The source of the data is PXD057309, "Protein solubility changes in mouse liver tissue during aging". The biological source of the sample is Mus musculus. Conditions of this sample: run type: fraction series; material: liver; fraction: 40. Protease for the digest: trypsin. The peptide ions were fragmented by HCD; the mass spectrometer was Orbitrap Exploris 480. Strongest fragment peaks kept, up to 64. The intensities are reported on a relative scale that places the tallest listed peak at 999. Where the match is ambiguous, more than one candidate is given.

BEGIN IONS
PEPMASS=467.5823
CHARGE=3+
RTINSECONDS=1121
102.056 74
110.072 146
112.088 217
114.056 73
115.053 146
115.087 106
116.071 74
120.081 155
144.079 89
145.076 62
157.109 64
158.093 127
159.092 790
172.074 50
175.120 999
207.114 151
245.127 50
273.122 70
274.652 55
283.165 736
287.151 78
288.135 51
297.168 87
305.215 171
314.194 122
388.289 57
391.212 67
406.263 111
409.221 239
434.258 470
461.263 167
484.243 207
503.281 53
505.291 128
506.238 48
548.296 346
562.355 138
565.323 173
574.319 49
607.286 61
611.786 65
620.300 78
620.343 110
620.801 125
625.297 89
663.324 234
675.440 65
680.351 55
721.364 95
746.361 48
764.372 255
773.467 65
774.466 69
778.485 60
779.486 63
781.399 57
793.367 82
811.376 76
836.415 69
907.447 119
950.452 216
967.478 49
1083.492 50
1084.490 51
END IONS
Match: [TMTpro]-EWTDSFRR
Estimated probability: 99%
Modified residues: a TMTpro tag on the N-terminus | Cleavages seen: 5 of 7 | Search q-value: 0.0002 | Neutral mass: 1399.725 Da | Stretches of unproven order: S5-R7
Peak identities: 102.06 (immonium E), 112.09 (immonium R-NH3), 120.08 (immonium F), 157.11 (y1-H2O), 158.09 (y1-NH3), 159.09 (immonium W), 175.12 (y1), 274.65 (y4-NH3++), 283.17 (y4++), 288.14 (WT internal), 305.22 (tag ion), 314.19 (y2-NH3), 391.21 (SFR internal), 406.26 (a1), 434.26 (b1), 461.26 (y3-NH3), 484.24 (y7++), 506.24 (DSFR internal), 548.30 (y4-NH3), 565.32 (y4), 620.34 (b2), 663.32 (y5-NH3), 680.35 (y5), 764.37 (y6-NH3), 781.40 (y6), 836.42 (b4), 950.45 (y7-NH3), 967.48 (y7)